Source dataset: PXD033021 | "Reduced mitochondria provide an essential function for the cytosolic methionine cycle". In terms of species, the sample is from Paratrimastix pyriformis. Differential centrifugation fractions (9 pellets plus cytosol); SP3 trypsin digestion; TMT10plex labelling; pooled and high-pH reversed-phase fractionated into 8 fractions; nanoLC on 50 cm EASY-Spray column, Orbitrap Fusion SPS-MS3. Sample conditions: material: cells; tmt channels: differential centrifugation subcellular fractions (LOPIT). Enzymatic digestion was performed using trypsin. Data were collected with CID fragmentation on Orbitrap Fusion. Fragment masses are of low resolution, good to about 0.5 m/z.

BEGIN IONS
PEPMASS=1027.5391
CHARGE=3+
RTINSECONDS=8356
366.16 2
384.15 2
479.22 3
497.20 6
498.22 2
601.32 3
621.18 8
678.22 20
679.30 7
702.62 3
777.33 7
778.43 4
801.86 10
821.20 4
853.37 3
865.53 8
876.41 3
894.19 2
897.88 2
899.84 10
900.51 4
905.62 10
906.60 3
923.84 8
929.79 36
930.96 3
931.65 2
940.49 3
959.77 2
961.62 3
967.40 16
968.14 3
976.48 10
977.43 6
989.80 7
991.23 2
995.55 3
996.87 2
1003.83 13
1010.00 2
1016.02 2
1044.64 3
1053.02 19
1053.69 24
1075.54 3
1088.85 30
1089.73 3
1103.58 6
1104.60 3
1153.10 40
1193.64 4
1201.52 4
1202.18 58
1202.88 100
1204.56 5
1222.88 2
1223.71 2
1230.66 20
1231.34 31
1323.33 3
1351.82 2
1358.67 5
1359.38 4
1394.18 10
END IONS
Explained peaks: y3 +ALY (366.16) | y6 +PSA (621.18) | y7 +G (678.22) | y8 +V (777.33) | y9 +Q (905.62) | y10 +A (976.48) | y11 +V (1075.54) | y13 +EF (1351.82) | b8 (1103.58) | b12^2+ (865.53) | b13^2+ +E (929.79) | b14^2+ +F (1003.83) | b15^2+ +V (1053.02) | b16^2+ +A (1088.85) | b17^2+ +Q (1153.10) | b18^2+ +V (1202.18) | b19^2+ +G (1230.66) | b23^2+ (1394.18) | y7 M+1 (679.30) | y8 M+1 (778.43) | y9 M+1 (906.60) | y10 M+1 (977.43) | b8 M+1 (1104.60)
Ranked matches:
- (+229.16)-TVVVMDDNPGDK(+229.16)EFVAQVGPSAALY	high
PTMs: a TMT 6/10/11-plex tag on the N-terminus and a TMT 6/10/11-plex tag on K12; Mass error: +0.4 ppm; Share of listed intensity explained: 51%; Bonds covered: 11 of 24; Specificity: one end was not made by the enzyme; Residues the ladder does not order: T1-N8, P9-K12, P20-A22, L24-Y25